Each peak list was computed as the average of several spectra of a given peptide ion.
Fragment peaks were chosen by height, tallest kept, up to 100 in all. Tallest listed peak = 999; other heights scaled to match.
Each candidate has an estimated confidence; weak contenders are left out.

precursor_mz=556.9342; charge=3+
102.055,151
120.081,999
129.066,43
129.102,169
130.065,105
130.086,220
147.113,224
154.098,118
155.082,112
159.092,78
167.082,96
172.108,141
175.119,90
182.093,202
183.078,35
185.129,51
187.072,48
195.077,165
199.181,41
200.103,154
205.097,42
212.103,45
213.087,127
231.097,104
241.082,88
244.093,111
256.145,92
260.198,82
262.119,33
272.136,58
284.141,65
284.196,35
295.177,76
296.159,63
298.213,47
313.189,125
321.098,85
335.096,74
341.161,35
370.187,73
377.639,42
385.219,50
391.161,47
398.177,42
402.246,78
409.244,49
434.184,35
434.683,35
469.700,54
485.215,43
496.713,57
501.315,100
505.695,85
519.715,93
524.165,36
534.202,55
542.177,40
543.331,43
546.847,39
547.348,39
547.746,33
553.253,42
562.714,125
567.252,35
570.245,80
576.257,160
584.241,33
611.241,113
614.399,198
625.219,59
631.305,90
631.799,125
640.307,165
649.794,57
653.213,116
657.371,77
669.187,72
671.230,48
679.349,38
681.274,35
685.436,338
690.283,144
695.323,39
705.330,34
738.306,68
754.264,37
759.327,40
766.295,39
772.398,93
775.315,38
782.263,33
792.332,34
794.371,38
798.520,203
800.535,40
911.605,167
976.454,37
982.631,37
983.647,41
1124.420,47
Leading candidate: EEFGGELIDGGPWLK with a sodium ion in place of a proton (+21.982 Da); the site is not settled (0.90)
Source protein: Isocitrate dehydrogenase [NADP] (icd, P08200)
Fragment assignments: {"102.055": "a1", "120.081": "Imm-F", "129.102": "y1-H2O", "130.086": "y1-NH3", "147.113": "y1", "159.092": "Imm-W", "212.103": "int. GGP", "231.097": "a2", "241.082": "b2-H2O", "260.198": "y2", "262.119": "int. FGG", "341.161": "int. GPW", "391.161": "int. EFGG", "398.177": "int. GGPW", "543.331": "y4", "653.213": "b6-H2O", "657.371": "y6", "671.230": "b6", "772.398": "y7"}

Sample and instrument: Organism(s): Escherichia coli. Ion dissociation was performed by HCD.